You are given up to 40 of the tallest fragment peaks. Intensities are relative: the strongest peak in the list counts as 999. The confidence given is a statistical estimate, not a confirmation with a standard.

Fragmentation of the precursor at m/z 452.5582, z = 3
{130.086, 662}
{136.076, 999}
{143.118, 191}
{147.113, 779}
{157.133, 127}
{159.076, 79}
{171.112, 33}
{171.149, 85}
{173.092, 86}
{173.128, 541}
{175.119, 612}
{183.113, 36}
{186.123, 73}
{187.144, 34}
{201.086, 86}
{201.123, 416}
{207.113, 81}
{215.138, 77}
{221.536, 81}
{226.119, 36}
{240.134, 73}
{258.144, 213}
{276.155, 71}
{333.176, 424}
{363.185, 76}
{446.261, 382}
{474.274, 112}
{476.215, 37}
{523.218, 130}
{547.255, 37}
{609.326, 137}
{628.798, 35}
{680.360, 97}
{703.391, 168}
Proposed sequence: M[+15.9949]KEAAEAYLGEK
Confidence: 0.90
Intensity explained: 60% | Backbone bonds with an ion: 8 of 11 | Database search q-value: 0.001 | Precursor neutral mass: 1354.653 Da
Annotated peaks: y1 +K (147.113) | y2 +E (276.155) | y3 +G (333.176) | y4 +L (446.261) | y5 +Y (609.326) | y6 +A (680.360) | b4 (476.215) | b5 +A (547.255) | y1-NH3 (130.086) | y2-H2O (258.144) | int(LG-CO) (143.118) | int(LG) (171.112) | int(EA-CO) (173.092) | int(EA) (201.086) | Y immonium (136.076)

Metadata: The digestion used trypsin. Recorded on Q Exactive.